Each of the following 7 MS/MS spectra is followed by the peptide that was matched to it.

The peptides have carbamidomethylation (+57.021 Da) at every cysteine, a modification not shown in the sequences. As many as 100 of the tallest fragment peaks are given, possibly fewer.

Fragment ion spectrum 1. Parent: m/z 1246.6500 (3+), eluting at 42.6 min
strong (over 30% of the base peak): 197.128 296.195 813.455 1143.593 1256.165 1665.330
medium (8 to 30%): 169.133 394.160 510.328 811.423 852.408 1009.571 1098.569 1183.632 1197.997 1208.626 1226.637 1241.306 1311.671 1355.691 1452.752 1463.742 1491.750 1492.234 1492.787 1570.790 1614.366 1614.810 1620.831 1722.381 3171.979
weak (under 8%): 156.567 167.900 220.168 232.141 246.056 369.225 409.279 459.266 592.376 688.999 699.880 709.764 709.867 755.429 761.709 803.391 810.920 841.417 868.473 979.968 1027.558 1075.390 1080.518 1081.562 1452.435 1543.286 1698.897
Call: PVVLTSGTGSQAQPQPAANQALAAGTHSSPVPGSIGVAGR isolated at M+1 (prob. 90%)
Peak assignments: 169.133 a2, 197.128 b2, 232.141 y2, 296.195 b3, 409.279 b4, 459.266 y5, 510.328 b5, 755.429 b8, 810.920 y18^2+, 811.423 y18^2+ M+1, 813.455 y9, 1009.571 y11, 1027.558 b11, 1081.562 b12-NH3, 1098.569 b12, 1143.593 y25^2+, 1183.632 y13, 1208.626 b13-H2O, 1226.637 b13, 1256.165 y27^2+, 1311.671 y28-NH3^2+, 1355.691 y29^2+, 1491.750 y32^2+, 1570.790 y34^2+, 1620.831 y18

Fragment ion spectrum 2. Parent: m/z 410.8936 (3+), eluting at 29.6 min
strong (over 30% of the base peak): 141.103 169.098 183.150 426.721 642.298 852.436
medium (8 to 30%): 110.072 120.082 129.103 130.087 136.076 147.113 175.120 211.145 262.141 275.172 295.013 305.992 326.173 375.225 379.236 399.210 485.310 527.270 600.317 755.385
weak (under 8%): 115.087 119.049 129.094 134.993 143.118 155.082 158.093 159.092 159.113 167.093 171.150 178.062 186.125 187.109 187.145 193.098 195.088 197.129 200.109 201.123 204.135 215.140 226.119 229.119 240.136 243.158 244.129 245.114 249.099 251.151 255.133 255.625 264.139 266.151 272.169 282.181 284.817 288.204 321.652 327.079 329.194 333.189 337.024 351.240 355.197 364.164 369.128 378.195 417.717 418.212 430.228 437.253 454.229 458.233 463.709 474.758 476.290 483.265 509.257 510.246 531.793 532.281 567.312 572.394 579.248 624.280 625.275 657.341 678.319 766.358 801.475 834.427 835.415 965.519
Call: PAPLPLDQHSR (prob. 99%)
Peak assignments: 110.072 H immonium, 141.103 a2, 158.093 y1-NH3, 169.098 b2, 175.120 y1, 183.150 int PL-CO, 200.109 y3^2+, 201.123 int LD-CO, 211.145 int PL, 229.119 int LD, 255.133 y4-H2O^2+, 255.625 y4-NH3^2+, 264.139 y4^2+, 266.151 b3, 282.181 int APL, 321.652 y5^2+, 326.173 int PLD, 351.240 a4, 378.195 y6^2+, 379.236 b4, 399.210 y3, 417.717 y7-H2O^2+, 418.212 y7-NH3^2+, 426.721 y7^2+, 454.229 int PLDQ, 476.290 b5, 483.265 y8^2+, 509.257 y4-H2O, 510.246 y4-NH3, 527.270 y4, 531.793 y9^2+, 567.312 y10^2+, 625.275 y5-NH3, 642.298 y5, 678.319 int PLDQHS, 755.385 y6, 834.427 y7-H2O, 835.415 y7-NH3, 852.436 y7, 965.519 y8

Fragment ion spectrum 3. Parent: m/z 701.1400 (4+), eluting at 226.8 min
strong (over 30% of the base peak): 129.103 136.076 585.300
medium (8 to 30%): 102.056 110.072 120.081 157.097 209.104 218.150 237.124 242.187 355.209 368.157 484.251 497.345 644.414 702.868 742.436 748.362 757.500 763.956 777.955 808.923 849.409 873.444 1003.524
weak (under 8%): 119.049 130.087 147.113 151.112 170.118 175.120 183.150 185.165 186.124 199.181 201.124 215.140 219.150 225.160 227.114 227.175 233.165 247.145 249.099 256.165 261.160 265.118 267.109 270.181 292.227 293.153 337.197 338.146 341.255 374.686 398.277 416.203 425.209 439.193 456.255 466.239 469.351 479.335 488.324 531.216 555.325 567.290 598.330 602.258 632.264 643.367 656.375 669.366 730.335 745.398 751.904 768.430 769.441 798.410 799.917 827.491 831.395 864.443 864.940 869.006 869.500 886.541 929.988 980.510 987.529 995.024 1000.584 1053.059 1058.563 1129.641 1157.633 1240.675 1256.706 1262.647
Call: (+42.01)-TRGVLKVFLENVIRDAVTYTEHAK (prob. 99%)
Peak assignments: 102.056 E immonium, 110.072 H immonium, 120.081 F immonium, 129.103 y1-H2O, 130.087 y1-NH3, 136.076 Y immonium, 147.113 y1, 157.097 int GV, 201.124 y2-NH3, 209.104 int HA, 218.150 y2, 219.150 int VF-CO, 233.165 int FL-CO, 237.124 int TY-CO, 242.187 int LK, 247.145 int VF, 249.099 int EH-H2O, 261.160 int FL, 265.118 int TY, 267.109 int EH, 270.181 int GVL, 293.153 y5^2+, 337.197 y3-H2O, 338.146 int EHA, 341.255 int VLK, 355.209 y3, 368.157 int TEH, 374.686 y6^2+, 398.277 int GVLK, 416.203 y7-H2O^2+, 425.209 y7^2+, 439.193 int TEHA, 456.255 b4, 466.239 y4-H2O, 484.251 y4, 488.324 int LKVF, 531.216 int YTEH, 567.290 y5-H2O, 585.300 y5, 748.362 y6, 751.904 y13^2+, 799.917 y14-H2O^2+, 808.923 y14^2+, 831.395 y7-H2O, 849.409 y7, 864.443 y15-H2O^2+, 864.940 y15-NH3^2+, 873.444 y15^2+, 929.988 y16^2+, 1003.524 y17^2+, 1053.059 y18^2+

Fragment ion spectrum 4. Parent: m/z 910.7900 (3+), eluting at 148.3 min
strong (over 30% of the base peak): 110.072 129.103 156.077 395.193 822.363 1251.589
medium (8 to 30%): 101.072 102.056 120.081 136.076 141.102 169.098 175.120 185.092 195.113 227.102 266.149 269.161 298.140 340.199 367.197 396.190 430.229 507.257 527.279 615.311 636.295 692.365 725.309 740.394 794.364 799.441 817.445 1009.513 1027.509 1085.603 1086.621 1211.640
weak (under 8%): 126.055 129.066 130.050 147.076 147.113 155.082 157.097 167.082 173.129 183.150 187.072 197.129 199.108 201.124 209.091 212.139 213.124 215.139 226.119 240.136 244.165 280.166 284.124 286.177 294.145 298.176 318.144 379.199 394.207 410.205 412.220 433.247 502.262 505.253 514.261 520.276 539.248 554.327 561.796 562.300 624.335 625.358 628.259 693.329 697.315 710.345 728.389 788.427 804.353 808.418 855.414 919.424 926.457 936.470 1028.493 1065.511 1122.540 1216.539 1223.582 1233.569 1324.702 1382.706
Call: KATEPPPSQEGEPPAEPSIYATLAIH (prob. 99%)
Peak assignments: 101.072 Q immonium, 102.056 E immonium, 110.072 H immonium, 136.076 Y immonium, 156.077 y1, 266.149 int PPA, 269.161 y2, 280.166 int PSI-H2O, 284.124 int GEP, 286.177 int ATL, 298.140 int PAE, 298.176 int PSI, 340.199 y3, 379.199 int PPPS, 395.193 int EPPA, 410.205 int PPSQ, 412.220 b4-H2O, 430.229 b4, 507.257 int PPPSQ, 527.279 b5, 539.248 int PPSQE, 554.327 y5, 624.335 b6, 625.358 y6, 628.259 int PSQEGE, 636.295 int PPPSQE, 740.394 y14^2+, 788.427 y7, 808.418 b8, 936.470 b9, 1065.511 b10, 1085.603 y10, 1122.540 b11, 1223.582 a12, 1233.569 b12-H2O, 1251.589 b12, 1382.706 y13

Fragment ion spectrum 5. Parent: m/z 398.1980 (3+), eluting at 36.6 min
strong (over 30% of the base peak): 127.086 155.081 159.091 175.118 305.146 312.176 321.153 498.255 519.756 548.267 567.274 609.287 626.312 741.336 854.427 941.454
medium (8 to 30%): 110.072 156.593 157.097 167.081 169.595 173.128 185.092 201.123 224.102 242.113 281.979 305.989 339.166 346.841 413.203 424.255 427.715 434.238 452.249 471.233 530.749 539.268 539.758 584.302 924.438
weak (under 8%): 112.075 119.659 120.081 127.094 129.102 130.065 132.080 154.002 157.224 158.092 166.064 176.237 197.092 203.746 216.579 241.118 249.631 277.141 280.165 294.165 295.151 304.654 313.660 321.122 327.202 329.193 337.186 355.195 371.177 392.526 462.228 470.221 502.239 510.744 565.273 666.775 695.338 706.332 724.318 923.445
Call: PGPSLDQWHR (prob. 99%)
Peak assignments: 110.072 H immonium, 127.086 a2, 155.081 b2, 156.593 y2^2+, 157.097 int PS-CO, 158.092 y1-NH3, 159.091 W immonium, 167.081 int PS-H2O, 173.128 int SL-CO, 175.118 y1, 185.092 int PS, 201.123 int SL, 224.102 int GPS-H2O, 241.118 y3-NH3^2+, 242.113 int GPS, 249.631 y3^2+, 294.165 y2-H2O, 295.151 y2-NH3, 305.146 y4-NH3^2+, 312.176 y2, 313.660 y4^2+, 321.153 b4-H2O, 339.166 b4, 346.841 y8^3+, 355.195 int GPSL, 371.177 y5^2+, 392.526 precursor-NH3^3+, 413.203 int PSLD, 424.255 a5, 427.715 y6^2+, 434.238 b5-H2O, 452.249 b5, 462.228 y7-H2O^2+, 471.233 y7^2+, 498.255 y3, 519.756 y8^2+, 539.268 y9-H2O^2+, 539.758 y9-NH3^2+, 548.267 y9^2+, 567.274 b6, 609.287 y4-NH3, 626.312 y4, 695.338 b7, 724.318 y5-NH3, 741.336 y5, 854.427 y6, 923.445 y7-H2O, 941.454 y7

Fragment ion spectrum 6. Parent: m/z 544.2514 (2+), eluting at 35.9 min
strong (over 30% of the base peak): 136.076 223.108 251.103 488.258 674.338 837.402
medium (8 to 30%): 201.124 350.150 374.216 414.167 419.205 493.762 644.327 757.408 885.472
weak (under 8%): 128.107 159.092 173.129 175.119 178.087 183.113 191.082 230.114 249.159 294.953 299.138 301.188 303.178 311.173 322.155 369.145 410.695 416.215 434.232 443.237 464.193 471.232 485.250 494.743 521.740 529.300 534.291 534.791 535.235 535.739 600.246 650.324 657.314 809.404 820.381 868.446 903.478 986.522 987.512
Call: SYYWNAQR (prob. 99%)
Peak assignments: 136.076 Y immonium, 159.092 W immonium, 175.119 y1, 223.108 a2, 251.103 b2, 303.178 y2, 322.155 int YW-CO, 350.150 int YW, 374.216 y3, 410.695 y6-NH3^2+, 414.167 b3, 419.205 y6^2+, 464.193 int YWN, 471.232 y4-NH3, 488.258 y4, 535.739 precursor-NH3^2+, 600.246 b4, 657.314 y5-NH3, 674.338 y5, 820.381 y6-NH3, 837.402 y6

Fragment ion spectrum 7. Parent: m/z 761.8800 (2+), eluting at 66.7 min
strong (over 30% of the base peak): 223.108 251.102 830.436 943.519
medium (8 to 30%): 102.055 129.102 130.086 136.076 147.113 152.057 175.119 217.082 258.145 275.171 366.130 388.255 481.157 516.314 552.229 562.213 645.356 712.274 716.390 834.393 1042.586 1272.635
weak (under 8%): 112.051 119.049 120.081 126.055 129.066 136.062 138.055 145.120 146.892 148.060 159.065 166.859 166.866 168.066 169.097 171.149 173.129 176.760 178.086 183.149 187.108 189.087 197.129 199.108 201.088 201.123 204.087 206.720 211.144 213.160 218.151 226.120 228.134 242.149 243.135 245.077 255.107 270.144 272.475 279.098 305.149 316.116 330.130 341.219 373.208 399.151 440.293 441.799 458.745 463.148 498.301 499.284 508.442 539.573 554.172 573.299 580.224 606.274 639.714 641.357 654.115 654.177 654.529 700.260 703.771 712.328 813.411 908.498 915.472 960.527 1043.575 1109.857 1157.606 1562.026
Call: SYDDVLNAEQLQK (prob. 90%)
Peak assignments: 102.055 E immonium, 129.102 y1-H2O, 130.086 y1-NH3, 136.076 Y immonium, 147.113 y1, 201.088 int AE, 213.160 int VL, 223.108 a2, 228.134 int LN, 242.149 int QL, 251.102 b2, 258.145 y2-NH3, 275.171 y2, 279.098 int YD, 330.130 int DDV, 366.130 b3, 388.255 y3, 463.148 b4-H2O, 481.157 b4, 498.301 y4-H2O, 499.284 y4-NH3, 516.314 y4, 552.229 a5, 562.213 b5-H2O, 580.224 b5, 645.356 y5, 716.390 y6, 813.411 y7-NH3, 830.436 y7, 943.519 y8, 1042.586 y9, 1157.606 y10, 1272.635 y11

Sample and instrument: The biological source of the sample is Homo sapiens. Method used for fragmentation: HCD.